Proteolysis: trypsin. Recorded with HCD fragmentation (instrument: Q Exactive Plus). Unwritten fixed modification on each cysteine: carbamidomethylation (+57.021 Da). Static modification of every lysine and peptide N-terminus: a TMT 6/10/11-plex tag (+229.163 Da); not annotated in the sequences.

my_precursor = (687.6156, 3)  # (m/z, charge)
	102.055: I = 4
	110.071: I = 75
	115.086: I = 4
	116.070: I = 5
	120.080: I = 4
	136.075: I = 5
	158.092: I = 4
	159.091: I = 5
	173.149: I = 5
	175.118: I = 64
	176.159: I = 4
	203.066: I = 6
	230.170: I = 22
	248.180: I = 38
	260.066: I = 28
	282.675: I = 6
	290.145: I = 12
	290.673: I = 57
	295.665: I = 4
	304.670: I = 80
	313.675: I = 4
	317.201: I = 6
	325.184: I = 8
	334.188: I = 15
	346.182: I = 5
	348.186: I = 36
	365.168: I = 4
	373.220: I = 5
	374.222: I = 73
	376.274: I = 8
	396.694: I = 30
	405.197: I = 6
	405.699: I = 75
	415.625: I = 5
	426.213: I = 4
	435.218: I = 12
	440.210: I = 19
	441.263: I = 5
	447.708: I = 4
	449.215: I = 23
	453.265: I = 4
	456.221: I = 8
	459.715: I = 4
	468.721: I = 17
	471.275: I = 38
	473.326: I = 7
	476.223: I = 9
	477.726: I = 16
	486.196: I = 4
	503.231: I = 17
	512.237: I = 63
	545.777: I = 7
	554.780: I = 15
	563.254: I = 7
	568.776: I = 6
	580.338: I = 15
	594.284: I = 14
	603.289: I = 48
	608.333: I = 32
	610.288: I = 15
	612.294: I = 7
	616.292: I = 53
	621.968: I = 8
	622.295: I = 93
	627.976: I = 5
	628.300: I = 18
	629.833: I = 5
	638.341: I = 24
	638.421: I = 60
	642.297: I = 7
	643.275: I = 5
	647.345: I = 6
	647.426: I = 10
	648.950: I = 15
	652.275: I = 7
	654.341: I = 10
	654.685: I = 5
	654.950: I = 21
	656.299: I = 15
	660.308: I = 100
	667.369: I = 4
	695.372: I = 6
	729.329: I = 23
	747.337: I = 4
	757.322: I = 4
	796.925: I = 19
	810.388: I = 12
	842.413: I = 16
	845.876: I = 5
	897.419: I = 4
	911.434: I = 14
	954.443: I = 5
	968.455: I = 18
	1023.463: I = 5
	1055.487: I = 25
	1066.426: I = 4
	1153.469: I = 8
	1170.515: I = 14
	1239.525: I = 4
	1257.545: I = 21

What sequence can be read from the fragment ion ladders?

Precursor m/z = 687.6156, charge = 3+, neutral mass = 2059.825 Da.

y ladder, starting at 19.018 for water plus a proton, read from the C-terminus:
y1 175.118: +156.100 = R
y2 290.145: +115.027 = D
y3 476.223: +186.078 = W
y4 563.254: +87.031 = S
y5 660.308: +97.054 = P
Subtracting the last y ion from MH+: 1400.52 = a gap of unknown composition

b fragments, read from the N-terminus, starting with one proton (1.007):
b1 317.201: +316.194 = S with the terminal +229.16
b2 374.222: +57.021 = G
b3 471.275: +97.053 = P
b4 608.333: +137.058 = H
b5 695.372: +87.039 = S
b6 810.388: +115.016 = D
b7 897.419: +87.031 = S
b8 954.443: +57.024 = G

From b 954.443, y 660.308 and the neutral mass: 447.09 = a gap of unknown composition

That gives SGPHSDSG(447.09 Da)PSWDR; these steps do not settle the rest.

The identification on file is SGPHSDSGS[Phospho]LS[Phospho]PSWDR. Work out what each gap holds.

447.09: S[Phospho]LS[Phospho], 447.081 by calculation
Calculated mass 2059.824 Da; observed 2059.825 Da.

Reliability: 99%
Marked peaks: y5 at 660.31 | b4^2 at 304.67 | b6^2 at 405.70 | imm. H at 110.07 | b2 at 374.22 | y1 at 175.12 | b9-H3PO4^2 at 512.24 | b3 at 471.28 | b5^2 at 348.19 | b4 at 608.33 | b6-H2O^2 at 396.69 | y6-H3PO4 at 729.33 | b7^2 at 449.22 | intact tag at 230.17 | p-H3PO4^3 at 654.95 | b7-H2O^2 at 440.21 | b8-H2O^2 at 468.72 | b8^2 at 477.73 | y7-H3PO4 at 842.41 | a4 at 580.34 | b6 at 810.39 | y2 at 290.15 | y3 at 476.22 | y10-H3PO4 at 1153.47 | y4 at 563.25 | b11-H3PO4^2 at 652.28 | y5-H2O at 642.30 | b10-H3PO4^2 at 568.78 | b1 at 317.20 | b5 at 695.37 | internal-SD at 203.07 | imm. W at 159.09 | y5-NH3 at 643.28 | b9-H3PO4 at 1023.46 | b8 at 954.44 | b3-H2O at 453.27 | y6-H3PO4^2 at 365.17 | y9-H3PO4 at 1066.43 | y1-NH3 at 158.09 | internal-PSWD at 486.20 | a5 at 667.37 | b7 at 897.42 | b4-H2O^2 at 295.67